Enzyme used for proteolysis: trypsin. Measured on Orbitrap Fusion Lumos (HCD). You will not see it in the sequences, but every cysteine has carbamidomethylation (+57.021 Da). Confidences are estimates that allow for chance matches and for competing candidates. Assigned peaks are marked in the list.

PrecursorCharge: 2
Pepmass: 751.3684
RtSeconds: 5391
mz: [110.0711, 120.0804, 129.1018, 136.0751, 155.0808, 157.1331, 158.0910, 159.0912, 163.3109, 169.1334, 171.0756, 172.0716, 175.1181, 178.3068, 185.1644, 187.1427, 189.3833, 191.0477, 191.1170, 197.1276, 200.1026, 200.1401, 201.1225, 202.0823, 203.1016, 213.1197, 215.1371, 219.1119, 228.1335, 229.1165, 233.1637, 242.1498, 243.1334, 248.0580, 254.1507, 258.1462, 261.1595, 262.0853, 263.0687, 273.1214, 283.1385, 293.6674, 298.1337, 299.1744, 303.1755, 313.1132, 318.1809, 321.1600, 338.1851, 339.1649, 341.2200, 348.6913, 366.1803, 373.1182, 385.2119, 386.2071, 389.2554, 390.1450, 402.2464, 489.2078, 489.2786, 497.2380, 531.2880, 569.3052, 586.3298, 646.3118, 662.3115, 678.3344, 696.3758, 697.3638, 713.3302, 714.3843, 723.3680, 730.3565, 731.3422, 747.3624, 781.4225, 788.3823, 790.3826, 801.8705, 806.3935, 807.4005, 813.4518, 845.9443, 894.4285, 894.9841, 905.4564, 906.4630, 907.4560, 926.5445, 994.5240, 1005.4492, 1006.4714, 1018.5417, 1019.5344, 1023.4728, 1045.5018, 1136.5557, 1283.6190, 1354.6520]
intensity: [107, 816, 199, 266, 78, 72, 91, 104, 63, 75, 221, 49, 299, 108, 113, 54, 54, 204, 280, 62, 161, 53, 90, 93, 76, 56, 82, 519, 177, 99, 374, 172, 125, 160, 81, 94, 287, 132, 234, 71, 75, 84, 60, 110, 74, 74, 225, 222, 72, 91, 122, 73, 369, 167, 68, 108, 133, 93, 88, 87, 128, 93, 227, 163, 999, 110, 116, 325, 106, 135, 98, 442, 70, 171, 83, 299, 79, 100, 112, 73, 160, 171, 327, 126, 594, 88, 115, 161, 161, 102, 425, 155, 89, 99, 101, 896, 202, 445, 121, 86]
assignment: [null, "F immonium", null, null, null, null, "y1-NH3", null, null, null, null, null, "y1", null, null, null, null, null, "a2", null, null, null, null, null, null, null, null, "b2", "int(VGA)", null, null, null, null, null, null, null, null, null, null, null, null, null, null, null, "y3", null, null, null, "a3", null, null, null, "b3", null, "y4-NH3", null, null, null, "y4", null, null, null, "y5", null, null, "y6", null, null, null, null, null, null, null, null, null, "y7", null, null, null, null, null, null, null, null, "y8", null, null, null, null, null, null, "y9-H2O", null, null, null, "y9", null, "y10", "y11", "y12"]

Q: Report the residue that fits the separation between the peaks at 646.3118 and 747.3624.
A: Difference 101.0506, in line with threonine (T) (residue mass 101.0477).

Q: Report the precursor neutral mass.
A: 1500.722 Da; that is (m/z − 1.00728) times 2.

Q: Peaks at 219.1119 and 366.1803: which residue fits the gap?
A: For a gap of 147.0684, the match is phenylalanine (F), with residue mass 147.0684.

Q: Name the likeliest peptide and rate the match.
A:
1. FAFIEFTDEVGAR (confident)

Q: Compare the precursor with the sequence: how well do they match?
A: Theory gives m/z 751.3697; the error is then -1.8 ppm.

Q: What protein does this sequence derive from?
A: Polyadenylate-binding protein-interacting protein 12 (CID12, Q9S7N9), residues 191 to 203 (not unique: other genes encoding it, 1).

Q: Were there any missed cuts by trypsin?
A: It has none.

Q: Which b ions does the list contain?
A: b2 and b3.